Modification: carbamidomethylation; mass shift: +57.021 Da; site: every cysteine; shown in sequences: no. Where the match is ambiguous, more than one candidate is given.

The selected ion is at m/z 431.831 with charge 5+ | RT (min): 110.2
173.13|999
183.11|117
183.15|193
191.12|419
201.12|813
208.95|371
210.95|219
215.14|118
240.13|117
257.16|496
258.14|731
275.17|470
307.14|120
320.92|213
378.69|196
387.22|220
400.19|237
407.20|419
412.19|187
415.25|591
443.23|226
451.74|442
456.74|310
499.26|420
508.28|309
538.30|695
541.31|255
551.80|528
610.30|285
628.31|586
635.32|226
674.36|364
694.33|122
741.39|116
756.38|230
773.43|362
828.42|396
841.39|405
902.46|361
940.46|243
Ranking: {"HEKNGAFVGISLEVGRADQK": "90%"}
Chemical formula: C93H151N29O30
Theoretical neutral mass: 2154.1182 Da
Explained intensity: 36%
Backbone bonds with an ion: 7 of 19
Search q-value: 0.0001
Order taken from the database: H1-G9, G15-D18, Q19-K20
Fragment assignments: 257.16: y2-18, 258.14: y2-17, 275.17: y2, 387.22: y7(2+), 400.19: internal-GRAD, 443.23: y4-18, 451.74: y8(2+), 508.28: y9(2+), 551.80: y10(2+), 674.36: y6, 741.39: b14(2+), 773.43: y7, 902.46: y8, 940.46: b9

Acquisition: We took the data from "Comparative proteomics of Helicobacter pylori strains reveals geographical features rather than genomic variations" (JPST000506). Sample details: organism: Helicobacter pylori. Digestion enzyme: trypsin.